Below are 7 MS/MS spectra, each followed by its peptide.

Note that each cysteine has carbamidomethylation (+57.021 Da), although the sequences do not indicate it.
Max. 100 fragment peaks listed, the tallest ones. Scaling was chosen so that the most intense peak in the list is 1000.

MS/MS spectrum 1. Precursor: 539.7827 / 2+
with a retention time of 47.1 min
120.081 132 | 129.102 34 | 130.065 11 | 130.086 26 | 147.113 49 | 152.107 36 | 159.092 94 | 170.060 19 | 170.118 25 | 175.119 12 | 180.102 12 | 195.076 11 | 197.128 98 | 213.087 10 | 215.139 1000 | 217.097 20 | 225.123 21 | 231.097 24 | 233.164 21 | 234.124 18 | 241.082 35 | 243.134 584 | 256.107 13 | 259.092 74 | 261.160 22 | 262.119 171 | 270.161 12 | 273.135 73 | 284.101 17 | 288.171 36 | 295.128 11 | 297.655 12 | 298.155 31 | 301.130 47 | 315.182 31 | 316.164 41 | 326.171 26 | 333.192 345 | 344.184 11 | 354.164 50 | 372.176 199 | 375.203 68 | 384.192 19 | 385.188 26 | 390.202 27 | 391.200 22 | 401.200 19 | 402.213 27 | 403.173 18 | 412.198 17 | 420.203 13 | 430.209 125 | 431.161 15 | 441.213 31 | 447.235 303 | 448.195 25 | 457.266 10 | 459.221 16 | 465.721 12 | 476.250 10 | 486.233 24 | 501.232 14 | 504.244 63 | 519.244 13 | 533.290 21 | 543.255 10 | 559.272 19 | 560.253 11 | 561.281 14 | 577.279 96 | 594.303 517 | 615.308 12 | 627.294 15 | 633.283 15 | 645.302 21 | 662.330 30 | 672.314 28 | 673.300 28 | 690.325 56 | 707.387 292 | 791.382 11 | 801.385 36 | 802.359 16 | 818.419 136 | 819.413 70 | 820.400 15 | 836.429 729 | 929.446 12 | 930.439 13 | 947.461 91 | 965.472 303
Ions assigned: a2 215.139; y6 836.429; b2 243.134; y4 594.303; y2 333.192; y7 965.472; y3 447.235; y5 707.387; b3 372.176; internal FN 262.119; y6-H2O 818.419; imm. F 120.081; y3-NH3 430.209; y4-NH3 577.279; imm. W 159.092; y7-H2O 947.461; internal EE 259.092; internal NW-CO 273.135; internal IFN 375.203; internal EIFN 504.244; b3-H2O 354.164; y1 147.113; internal NW 301.130; y2-NH3 316.164; internal EE-H2O 241.082; y1-H2O 129.102; y2-H2O 315.182; internal EIF 390.202; y1-NH3 130.086; internal FNW 448.195; internal EE-CO 231.097; internal IF 261.160; b2-H2O 225.123; internal IF-CO 233.164; internal FN-CO 234.124; internal IFNW 561.281; internal EEIF 519.244; y4^2 297.655; a3 344.184
Rank 1: LEEIFNWK (0.99)
Precursor error: +1.3 ppm
Share of listed intensity explained: 84%
Taxon: Homo sapiens
Neutral mass: 1077.551 Da

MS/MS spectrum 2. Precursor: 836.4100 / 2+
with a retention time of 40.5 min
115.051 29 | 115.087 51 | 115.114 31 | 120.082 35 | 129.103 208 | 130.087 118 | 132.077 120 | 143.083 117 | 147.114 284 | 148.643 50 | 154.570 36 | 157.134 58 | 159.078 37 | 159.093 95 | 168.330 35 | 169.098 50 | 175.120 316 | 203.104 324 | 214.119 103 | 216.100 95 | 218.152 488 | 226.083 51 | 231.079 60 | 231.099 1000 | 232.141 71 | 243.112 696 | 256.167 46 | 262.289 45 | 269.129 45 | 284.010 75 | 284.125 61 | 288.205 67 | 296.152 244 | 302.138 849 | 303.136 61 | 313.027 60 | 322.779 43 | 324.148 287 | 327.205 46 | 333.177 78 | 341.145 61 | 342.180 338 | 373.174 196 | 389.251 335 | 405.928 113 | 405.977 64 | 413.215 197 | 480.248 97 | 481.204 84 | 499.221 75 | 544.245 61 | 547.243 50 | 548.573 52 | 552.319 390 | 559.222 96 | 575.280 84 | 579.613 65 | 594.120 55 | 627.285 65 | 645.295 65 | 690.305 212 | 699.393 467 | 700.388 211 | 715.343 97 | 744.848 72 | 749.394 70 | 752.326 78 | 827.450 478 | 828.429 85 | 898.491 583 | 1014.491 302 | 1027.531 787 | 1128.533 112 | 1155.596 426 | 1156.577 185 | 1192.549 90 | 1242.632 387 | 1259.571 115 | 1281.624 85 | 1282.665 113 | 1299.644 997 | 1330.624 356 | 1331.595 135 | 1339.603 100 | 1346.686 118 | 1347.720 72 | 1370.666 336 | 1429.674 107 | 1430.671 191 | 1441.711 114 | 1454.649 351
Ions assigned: b2 231.099; y11 1299.644; b3 302.138; y8 1027.531; y7 898.491; y6 827.450; y5 699.393; y9 1155.596; y4 552.319; y10 1242.632; y12 1370.666; y3 389.251; a2 203.104; y1 175.120; b4 373.174; internal AA 143.083; y13 1441.711; internal SQ 216.100; y11-H2O 1281.624; b6-H2O 499.221; y2 288.205; b7-H2O 627.285; b7 645.295; b3-H2O 284.125; internal AA-CO 115.087; imm. F 120.082
Rank 1: TEAAGSQEAQFYTLR (0.99)
Precursor error: +9.2 ppm
Share of listed intensity explained: 51%
Taxon: Homo sapiens
Neutral mass: 1670.805 Da

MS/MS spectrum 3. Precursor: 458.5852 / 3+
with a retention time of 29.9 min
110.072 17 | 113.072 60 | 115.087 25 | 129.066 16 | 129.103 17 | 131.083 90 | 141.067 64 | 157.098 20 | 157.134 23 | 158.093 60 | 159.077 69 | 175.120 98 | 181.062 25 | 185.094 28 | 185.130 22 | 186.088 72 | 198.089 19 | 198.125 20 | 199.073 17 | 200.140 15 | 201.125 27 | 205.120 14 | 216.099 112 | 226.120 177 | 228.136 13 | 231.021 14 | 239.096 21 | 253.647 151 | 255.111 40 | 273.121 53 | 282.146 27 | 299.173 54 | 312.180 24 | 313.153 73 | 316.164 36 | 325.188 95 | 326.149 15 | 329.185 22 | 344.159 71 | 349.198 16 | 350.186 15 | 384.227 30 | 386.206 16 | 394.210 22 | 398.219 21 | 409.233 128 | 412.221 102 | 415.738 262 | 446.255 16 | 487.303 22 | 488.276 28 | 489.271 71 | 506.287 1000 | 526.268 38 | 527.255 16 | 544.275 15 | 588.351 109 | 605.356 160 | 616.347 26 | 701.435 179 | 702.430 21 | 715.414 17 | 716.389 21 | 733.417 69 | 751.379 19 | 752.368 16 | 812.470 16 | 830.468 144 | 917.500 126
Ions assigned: y4 506.287; y7^2 415.738; internal PQ 226.120; y5 605.356; y4^2 253.647; y7 830.468; y3 409.233; y8 917.500; internal TN 216.099; internal SPQV 412.221; y1 175.120; internal PQV 325.188; a2 131.083; internal SPQ 313.153; internal NA 186.088; b4 344.159; b2 159.077; y6 733.417; b2-H2O 141.067; y1-NH3 158.093; internal NAI 299.173; b3 273.121; b3-H2O 255.111; b6-H2O 526.268; a4 316.164; internal SP 185.094; y4-H2O 488.276; internal IS 201.125; y2 312.180; internal AI-CO 157.134; internal AI 185.130; y6-NH3 716.389; internal PQ-CO 198.125; internal SP-CO 157.098; internal TN-H2O 198.089; b8-H2O 751.379; imm. H 110.072; b8-NH3 752.368; internal NAIS 386.206; b6-NH3 527.255; b6 544.275; b4-H2O 326.149; internal QV-CO 200.140; y3^2 205.120; internal QV 228.136
Rank 1: GTNAISPQVPPHR (0.99)
Precursor error: +9.2 ppm
Share of listed intensity explained: 82%
Taxon: Homo sapiens
Neutral mass: 1372.734 Da

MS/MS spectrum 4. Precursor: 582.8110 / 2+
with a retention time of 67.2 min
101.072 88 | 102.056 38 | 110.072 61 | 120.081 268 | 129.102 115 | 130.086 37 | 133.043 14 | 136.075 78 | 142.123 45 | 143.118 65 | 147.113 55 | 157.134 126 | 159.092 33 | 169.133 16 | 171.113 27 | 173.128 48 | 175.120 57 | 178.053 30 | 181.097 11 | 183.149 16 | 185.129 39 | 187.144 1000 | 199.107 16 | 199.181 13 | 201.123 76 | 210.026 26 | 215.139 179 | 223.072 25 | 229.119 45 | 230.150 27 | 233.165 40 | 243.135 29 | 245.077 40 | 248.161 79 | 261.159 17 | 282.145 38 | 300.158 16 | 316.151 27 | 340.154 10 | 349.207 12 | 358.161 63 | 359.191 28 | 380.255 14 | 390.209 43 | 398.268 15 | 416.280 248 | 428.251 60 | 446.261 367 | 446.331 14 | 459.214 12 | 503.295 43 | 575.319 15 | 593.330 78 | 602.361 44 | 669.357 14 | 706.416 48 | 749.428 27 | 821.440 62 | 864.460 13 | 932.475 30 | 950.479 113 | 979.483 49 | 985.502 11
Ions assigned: a2 187.144; y4 446.261; imm. F 120.081; b2 215.139; y1-H2O 129.102; y8 950.479; y2 248.161; y5 593.330; internal DL-CO 201.123; internal LED 358.161; y7 821.440; y4-H2O 428.251; y1 147.113; y6 706.416; internal DL 229.119; internal LF-CO 233.165; internal ED 245.077; internal PTT-H2O 282.145; imm. E 102.056; y1-NH3 130.086; y8-H2O 932.475; internal LE 243.135; internal PT-CO 171.113; y2-H2O 230.150; internal LF 261.159; internal PTT 300.158; internal PT 199.107; y5-H2O 575.319; b4 459.214; y3 349.207; internal PT-H2O 181.097
Rank 1: TLEDLFPTTK (0.99)
Precursor error: +0.0 ppm
Share of listed intensity explained: 69%
Taxon: Homo sapiens
Neutral mass: 1163.607 Da

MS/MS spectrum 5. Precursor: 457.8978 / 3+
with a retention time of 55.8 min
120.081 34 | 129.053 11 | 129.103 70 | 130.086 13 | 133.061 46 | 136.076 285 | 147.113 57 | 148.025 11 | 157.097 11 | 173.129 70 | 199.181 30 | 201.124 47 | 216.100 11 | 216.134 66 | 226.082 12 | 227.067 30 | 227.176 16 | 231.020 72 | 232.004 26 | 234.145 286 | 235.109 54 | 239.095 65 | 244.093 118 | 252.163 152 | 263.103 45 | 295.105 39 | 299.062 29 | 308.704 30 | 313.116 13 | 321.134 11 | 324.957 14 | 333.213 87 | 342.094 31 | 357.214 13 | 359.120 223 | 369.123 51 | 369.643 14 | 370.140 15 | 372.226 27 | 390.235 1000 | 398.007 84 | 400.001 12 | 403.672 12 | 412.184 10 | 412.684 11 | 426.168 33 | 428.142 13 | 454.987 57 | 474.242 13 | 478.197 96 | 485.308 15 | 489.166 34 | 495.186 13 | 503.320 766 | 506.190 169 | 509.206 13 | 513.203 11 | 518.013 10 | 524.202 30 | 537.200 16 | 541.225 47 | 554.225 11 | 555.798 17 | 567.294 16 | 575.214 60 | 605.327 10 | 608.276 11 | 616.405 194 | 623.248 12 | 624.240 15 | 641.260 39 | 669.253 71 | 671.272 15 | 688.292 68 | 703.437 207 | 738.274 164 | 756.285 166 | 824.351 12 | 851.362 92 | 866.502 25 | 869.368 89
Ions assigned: y4 390.235; y5 503.320; y2 234.145; imm. Y 136.076; b3 359.120; y7 703.437; y6 616.405; b4 506.190; b6 756.285; b6-H2O 738.274; y5^2 252.163; b2 244.093; a4 478.197; b7-H2O 851.362; b7 869.368; y3 333.213; b5 669.253; internal SL-CO 173.129; y1-H2O 129.103; y2-H2O 216.134; y1 147.113; internal DF-CO 235.109; internal SL 201.124; internal DF 263.103; a5 641.260; b4-NH3 489.166; imm. F 120.081; internal DFY 426.168; b3-NH3 342.094; b2-NH3 227.067; y6^2 308.704; internal LL-CO 199.181; y4-H2O 372.226; y8 866.502; y10-H2O^2 555.798; internal LL 227.176; y5-H2O 485.308; y1-NH3 130.086; internal LGVS 357.214; b2-H2O 226.082; internal GV 157.097; a2 216.100; internal QDFY 554.225
Rank 1: DQDFYSLLGVSK (0.99)
Precursor error: -0.2 ppm
Share of listed intensity explained: 84%
Taxon: Homo sapiens
Neutral mass: 1370.672 Da

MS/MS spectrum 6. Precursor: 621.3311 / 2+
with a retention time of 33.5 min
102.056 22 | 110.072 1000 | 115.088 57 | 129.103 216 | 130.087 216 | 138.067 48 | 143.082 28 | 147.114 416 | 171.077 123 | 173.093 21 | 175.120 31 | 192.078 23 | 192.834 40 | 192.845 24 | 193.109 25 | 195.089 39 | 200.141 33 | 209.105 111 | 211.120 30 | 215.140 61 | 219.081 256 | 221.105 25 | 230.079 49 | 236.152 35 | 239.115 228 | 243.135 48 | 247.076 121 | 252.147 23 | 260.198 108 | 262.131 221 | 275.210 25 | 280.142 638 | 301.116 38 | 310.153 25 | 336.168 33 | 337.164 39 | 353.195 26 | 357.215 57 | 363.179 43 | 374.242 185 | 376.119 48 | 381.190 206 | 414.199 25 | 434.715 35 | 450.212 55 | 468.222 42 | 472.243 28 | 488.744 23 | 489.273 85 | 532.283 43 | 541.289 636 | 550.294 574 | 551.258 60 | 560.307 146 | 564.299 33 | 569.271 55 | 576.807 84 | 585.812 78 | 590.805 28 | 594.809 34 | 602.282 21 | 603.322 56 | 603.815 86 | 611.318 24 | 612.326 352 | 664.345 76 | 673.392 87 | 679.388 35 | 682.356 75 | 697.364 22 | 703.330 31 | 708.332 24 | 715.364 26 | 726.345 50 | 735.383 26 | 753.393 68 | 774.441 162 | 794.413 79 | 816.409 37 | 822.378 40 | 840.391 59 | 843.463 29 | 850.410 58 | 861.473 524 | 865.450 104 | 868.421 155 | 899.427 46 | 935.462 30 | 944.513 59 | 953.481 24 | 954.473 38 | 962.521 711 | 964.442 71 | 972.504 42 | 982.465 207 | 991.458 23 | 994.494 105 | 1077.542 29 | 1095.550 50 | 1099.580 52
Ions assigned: imm. H 110.072; y9 962.521; b3 280.142; y10-H2O^2 541.289; y10^2 550.294; y8 861.473; y1 147.114; precursor-H2O^2 612.326; internal HT 239.115; b3-H2O 262.131; y1-H2O 129.103; y1-NH3 130.087; b10 982.465; b4 381.190; y3 374.242; y7 774.441; b9 868.421; y5 560.307; internal AH 209.105; y2 260.198; y6 673.392; y4 489.273; y11-H2O^2 576.807; y11^2 585.812; b7-H2O 664.345; b7 682.356; b8 753.393; internal TL 215.140; b6-H2O 551.258; y9-H2O 944.513; b9-H2O 850.410; a2 115.088; y3-NH3 357.215; b6 569.271; b5-H2O 450.212; y10 1099.580; b11 1095.550; internal DN 230.079; b4-H2O 363.179; b5 468.222; internal ADN 301.116; a10 954.473; b9^2 434.715; internal HT-CO 211.120; b11-H2O 1077.542; y8-H2O 843.463; y4-NH3 472.243; b2 143.082; a4 353.195; b8-H2O 735.383; internal AHT 310.153; internal HT-H2O 221.105; internal LADN 414.199; a3 252.147
Rank 1: AAHTSTLADNIK (0.99)
Precursor error: +5.2 ppm
Share of listed intensity explained: 80%
Taxon: Homo sapiens
Neutral mass: 1240.648 Da

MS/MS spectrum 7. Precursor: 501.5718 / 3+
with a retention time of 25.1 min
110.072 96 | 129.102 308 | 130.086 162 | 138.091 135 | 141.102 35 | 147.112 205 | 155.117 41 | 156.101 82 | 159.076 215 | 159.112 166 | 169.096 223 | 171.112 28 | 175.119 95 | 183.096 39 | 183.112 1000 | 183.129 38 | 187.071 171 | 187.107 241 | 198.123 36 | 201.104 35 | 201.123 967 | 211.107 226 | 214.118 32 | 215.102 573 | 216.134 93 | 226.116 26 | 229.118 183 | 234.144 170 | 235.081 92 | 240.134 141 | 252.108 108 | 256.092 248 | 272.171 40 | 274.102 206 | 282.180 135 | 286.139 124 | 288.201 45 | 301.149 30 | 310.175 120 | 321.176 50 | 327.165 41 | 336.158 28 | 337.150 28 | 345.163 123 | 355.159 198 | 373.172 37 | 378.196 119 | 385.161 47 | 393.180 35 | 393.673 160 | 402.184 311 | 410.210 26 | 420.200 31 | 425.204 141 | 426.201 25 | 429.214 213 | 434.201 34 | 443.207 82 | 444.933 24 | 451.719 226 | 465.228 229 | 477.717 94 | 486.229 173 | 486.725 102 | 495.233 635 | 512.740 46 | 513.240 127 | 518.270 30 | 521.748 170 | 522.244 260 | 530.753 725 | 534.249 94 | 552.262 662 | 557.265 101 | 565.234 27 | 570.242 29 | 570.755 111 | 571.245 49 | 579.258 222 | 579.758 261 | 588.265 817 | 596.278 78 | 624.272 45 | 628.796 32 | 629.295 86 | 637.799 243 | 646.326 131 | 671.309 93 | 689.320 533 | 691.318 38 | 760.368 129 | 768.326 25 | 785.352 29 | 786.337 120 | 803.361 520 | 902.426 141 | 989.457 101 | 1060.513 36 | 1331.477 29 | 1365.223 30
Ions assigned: a2 201.123; y12^2 588.265; y11^2 530.753; y6 552.262; y10^2 495.233; internal VD 215.102; y7 689.320; y8 803.361; y8^2 402.184; y1-H2O 129.102; y12-NH3^2 579.758; y11-NH3^2 522.244; internal DAS-H2O 256.092; y13^2 637.799; internal SV 187.107; y5 465.228; y9^2 451.719; b2-H2O 211.107; internal SV-H2O 169.096; y12-H2O^2 579.258; internal AS 159.076; internal DAS 274.102; y1 147.112; b2 229.118; y10-H2O^2 486.229; internal DA 187.071; y2 234.144; y11-H2O^2 521.748; internal SV-CO 159.112; y1-NH3 130.086; y8-NH3^2 393.673; b4-H2O 425.204; y9 902.426; internal VDA 286.139; y7^2 345.163; b3-H2O 310.175; y8-NH3 786.337; y4 378.196; internal NH 252.108; y10-NH3^2 486.725; y10 989.457; imm. H 110.072; y6-H2O 534.249; y7-H2O 671.309; y2-H2O 216.134; b4 443.207; y3 321.176; internal VDAS 373.172; y8-H2O^2 393.180; internal VN 214.118; y13-H2O^2 628.796; internal SVN 301.149; y8-H2O 785.352; y7-H2O^2 336.158
Rank 1: EVVDASVNHSSGSSK (0.99)
Precursor error: -4.8 ppm
Share of listed intensity explained: 76%
Taxon: Homo sapiens
Neutral mass: 1501.694 Da

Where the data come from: Species: Homo sapiens. Fragmented by HCD.